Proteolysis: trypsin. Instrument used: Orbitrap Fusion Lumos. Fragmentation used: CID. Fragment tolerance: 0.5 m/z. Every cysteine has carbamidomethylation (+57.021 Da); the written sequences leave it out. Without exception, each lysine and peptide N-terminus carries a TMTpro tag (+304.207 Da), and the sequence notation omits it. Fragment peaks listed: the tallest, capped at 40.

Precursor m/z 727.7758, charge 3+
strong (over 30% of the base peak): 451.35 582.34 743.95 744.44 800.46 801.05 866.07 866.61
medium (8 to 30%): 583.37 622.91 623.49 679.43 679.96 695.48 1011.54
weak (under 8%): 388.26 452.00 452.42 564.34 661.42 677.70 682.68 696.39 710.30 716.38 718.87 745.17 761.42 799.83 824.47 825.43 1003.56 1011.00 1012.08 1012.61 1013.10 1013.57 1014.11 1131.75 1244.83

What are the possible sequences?
VNLTGTIQLLEIMK (99%)

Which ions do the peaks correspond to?
mz,ion
451.35,y(1)
564.34,y(2)-H2O
582.34,y(2)
583.37,y(2) isotope
622.91,b(9)++
679.43,b(10)++
695.48,y(3)
696.39,y(3) isotope
716.38,y(10)-H2O++
743.95,b(11)++
761.42,a(5)
800.46,b(12)++
824.47,y(4)
825.43,y(4) isotope
866.07,b(13)++
1003.56,b(7)
1131.75,b(8)
1244.83,b(9)